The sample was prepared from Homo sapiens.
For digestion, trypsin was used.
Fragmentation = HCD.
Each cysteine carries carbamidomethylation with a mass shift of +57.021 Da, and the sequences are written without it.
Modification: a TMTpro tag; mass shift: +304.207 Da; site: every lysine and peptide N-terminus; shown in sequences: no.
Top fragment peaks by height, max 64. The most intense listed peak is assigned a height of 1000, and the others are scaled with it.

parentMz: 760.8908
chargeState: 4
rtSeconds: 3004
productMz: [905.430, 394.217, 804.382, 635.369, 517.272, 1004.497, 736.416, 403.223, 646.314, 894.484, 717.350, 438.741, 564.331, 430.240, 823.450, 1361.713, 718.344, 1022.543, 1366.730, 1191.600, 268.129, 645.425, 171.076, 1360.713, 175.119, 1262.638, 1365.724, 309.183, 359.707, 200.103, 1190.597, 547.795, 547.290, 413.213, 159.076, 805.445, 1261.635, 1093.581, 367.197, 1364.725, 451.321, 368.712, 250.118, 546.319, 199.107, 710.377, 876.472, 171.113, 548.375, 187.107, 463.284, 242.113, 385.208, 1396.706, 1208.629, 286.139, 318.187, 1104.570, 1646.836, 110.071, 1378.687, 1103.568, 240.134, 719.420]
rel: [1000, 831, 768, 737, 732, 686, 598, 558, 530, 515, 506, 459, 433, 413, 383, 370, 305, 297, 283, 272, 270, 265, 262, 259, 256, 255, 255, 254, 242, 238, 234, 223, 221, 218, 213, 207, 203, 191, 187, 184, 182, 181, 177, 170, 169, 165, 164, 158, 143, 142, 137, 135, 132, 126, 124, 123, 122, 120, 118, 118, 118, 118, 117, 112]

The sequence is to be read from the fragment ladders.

For precursor m/z 760.8908 and charge 4+: neutral mass 3039.534 Da.

y series, reading in from the C-terminus, initial value water plus a proton (19.018):
y1 175.119: +156.101 = R
y 430.240: +255.121 = a stretch of undetermined residues
y 517.272: +87.032 = S
y 646.314: +129.042 = E
y 717.350: +71.036 = A
y 804.382: +87.032 = S
y 905.430: +101.048 = T
y 1004.497: +99.067 = V
y 1103.568: +99.071 = V
y 1190.597: +87.029 = S
y 1261.635: +71.038 = A
y 1360.713: +99.078 = V
Going from the last y ion to the whole peptide (MH+): 1679.83 = a stretch of undetermined residues

b ions: N-terminus first, starting mass one proton (1.007):
b2 463.284: +462.277 = possibly A + S, or G + T, after taking off the terminal +304.21
b3 564.331: +101.047 = T
b4 635.369: +71.038 = A
b5 736.416: +101.047 = T
b6 823.450: +87.034 = S
b7 894.484: +71.034 = A
b8 1022.543: +128.059 = Q
b9 1093.581: +71.038 = A

Given the precursor mass, the b ion at 1093.581 and the y ion at 1360.713 break bonds that are 587.25 apart: a stretch of undetermined residues

That gives {462.277}TATSAQA{587.25}VASVVTSAES{255.121}R; these steps do not settle the rest.

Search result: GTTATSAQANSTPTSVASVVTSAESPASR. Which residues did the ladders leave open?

462.277 Da is [+304.2071]-GT, whose residues add up to 462.276.
587.25 Da is NSTPTS, whose residues add up to 587.255.
255.121 Da is PAS, whose residues add up to 255.122.
The peptide's calculated mass is 3039.528 Da.

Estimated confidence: very strong, 99%
Marked peaks: 905.43 -> y9, 804.38 -> y8, 635.37 -> b4, 517.27 -> y5, 1004.50 -> y10, 736.42 -> b5, 646.31 -> y6, 894.48 -> b7, 717.35 -> y7, 564.33 -> b3, 430.24 -> y4, 823.45 -> b6, 1361.71 -> y14 13C, 1022.54 -> b8, 1191.60 -> y12 13C, 268.13 -> int STP-H2O, 1360.71 -> y14, 175.12 -> y1, 1262.64 -> y13 13C, 200.10 -> int AQ, 1190.60 -> y12, 413.21 -> y4-NH3, 159.08 -> int SA, 1261.64 -> y13, 1093.58 -> b9, 546.32 -> b3-H2O, 199.11 -> int TP, 876.47 -> b7-H2O, 171.11 -> int VA, 187.11 -> int SV, 463.28 -> b2, 385.21 -> int PTSV, 286.14 -> int STP, 1104.57 -> y11 13C, 1378.69 -> b12-NH3, 1103.57 -> y11